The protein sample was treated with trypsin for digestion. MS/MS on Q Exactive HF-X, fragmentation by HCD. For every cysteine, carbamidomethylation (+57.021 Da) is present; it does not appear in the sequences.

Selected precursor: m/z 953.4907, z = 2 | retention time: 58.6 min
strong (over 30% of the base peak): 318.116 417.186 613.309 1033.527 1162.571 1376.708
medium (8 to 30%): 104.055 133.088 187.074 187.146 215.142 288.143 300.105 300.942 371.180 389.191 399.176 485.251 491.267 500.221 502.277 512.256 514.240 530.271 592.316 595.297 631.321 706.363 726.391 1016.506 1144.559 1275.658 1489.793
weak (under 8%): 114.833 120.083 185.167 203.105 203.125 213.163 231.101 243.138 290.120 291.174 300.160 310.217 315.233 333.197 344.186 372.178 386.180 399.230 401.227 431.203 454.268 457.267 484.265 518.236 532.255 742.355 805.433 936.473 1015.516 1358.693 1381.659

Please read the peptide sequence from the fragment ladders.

The precursor m/z of 953.4907 at charge 2+ translates to a neutral mass of 1904.967 Da.

y ladder (C-terminus first), start = water + proton (19.018):
y2 333.197: +314.179 = possibly K + W
y4 491.267: +158.070 = possibly A + S, or G + T
y5 592.316: +101.049 = T
y6 706.363: +114.047 = N
y7 805.433: +99.070 = V
y8 936.473: +131.040 = M
y9 1033.527: +97.054 = P
y10 1162.571: +129.044 = E
y11 1275.658: +113.087 = L/I
y12 1376.708: +101.050 = T
y13 1489.793: +113.085 = L/I
What is left from the last y ion to MH+: 416.18 = residues not identified by this step

b series, reading in from the N-terminus, initial value a proton (1.007):
b(n) 187.074: +186.067 = possibly W, or A + D, or E + G
b(n) 318.116: +131.042 = M
b(n) 417.186: +99.070 = V
b(n) 530.271: +113.085 = L/I
b(n) 631.321: +101.050 = T

These singly charged ions give only part of the sequence: [186.067 Da]MVLTLEPMVNT[158.070 Da][314.179 Da]. L = Leu or Ile.

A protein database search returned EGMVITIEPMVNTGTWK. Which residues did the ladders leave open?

186.067 Da is EG, whose residues add up to 186.064.
158.070 Da is GT, whose residues add up to 158.069.
314.179 Da is WK, whose residues add up to 314.174.
Whole peptide: calculated 1904.938 Da, measured 1904.967.

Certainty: very strong
Ions assigned: 104.055 = imm(M); 185.167 = internal-VI-CO; 187.074 = b2; 187.146 = internal-IT-CO; 213.163 = internal-VI; 215.142 = internal-IT; 243.138 = internal-IE; 288.143 = internal-GMV; 290.120 = a3; 300.105 = b3-H2O; 318.116 = b3; 333.197 = y2; 344.186 = internal-TIE; 389.191 = a4; 399.176 = b4-H2O; 401.227 = internal-GMVI; 417.186 = b4; 491.267 = y4; 502.277 = a5; 512.256 = b5-H2O; 530.271 = b5; 592.316 = y5; 613.309 = b6-H2O; 631.321 = b6; 706.363 = y6; 726.391 = b7-H2O; 805.433 = y7; 936.473 = y8; 1015.516 = y9-H2O; 1016.506 = y9-NH3; 1033.527 = y9; 1144.559 = y10-H2O; 1162.571 = y10; 1275.658 = y11; 1358.693 = y12-H2O; 1376.708 = y12; 1489.793 = y13